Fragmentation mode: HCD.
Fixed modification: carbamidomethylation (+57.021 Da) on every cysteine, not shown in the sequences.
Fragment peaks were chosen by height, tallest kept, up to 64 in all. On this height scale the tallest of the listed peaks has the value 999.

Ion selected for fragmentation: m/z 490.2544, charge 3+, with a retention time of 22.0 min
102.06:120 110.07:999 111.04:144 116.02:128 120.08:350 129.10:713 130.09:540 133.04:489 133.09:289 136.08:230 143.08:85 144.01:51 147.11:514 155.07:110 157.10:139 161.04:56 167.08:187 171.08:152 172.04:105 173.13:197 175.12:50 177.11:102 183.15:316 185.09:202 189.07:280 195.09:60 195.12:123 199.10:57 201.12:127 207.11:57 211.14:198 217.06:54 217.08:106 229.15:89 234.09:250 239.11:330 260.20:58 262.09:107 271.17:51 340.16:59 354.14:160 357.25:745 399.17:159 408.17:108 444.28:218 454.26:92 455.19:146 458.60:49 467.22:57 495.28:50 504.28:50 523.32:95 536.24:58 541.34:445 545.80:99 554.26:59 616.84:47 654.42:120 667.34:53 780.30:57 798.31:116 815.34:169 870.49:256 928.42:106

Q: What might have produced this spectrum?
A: CTVTHTDLPSPLK
How sure: 0.99

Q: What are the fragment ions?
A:
- y(1), 147.11
- y(2), 260.20
- y(3), 357.25
- y(4), 444.28
- y(5), 541.34
- y(5)^2, 271.17
- y(6), 654.42
- y(8), 870.49
- y(9)^2, 504.28
- b(2), 262.09
- b(7), 815.34
- b(7)^2, 408.17
- b(8), 928.42
- y(1)-H2O, 129.10
- y(1)-NH3, 130.09
- y(5)-H2O, 523.32
- y(9)-H2O^2, 495.28
- y(10)-H2O^2, 545.80
- b(7)-H2O^2, 399.17
- a(1), 133.04
- a(2), 234.09
- internal PS-CO, 157.10
- internal PS-H2O, 167.08
- internal TV-CO, 173.13
- internal LP-CO, 183.15
- internal PS, 185.09
- internal TV, 201.12
- internal LP, 211.14
- internal TD, 217.08
- internal TH, 239.11
- internal THT, 340.16
- internal HTD, 354.14
- internal THTD, 455.19
- internal HTDL, 467.22
- immonium H, 110.07

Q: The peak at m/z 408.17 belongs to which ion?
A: Ion: b(7)^2. m/z: 408.17. Corresponds to the first 7 residues (CTVTHTD), charge 2+.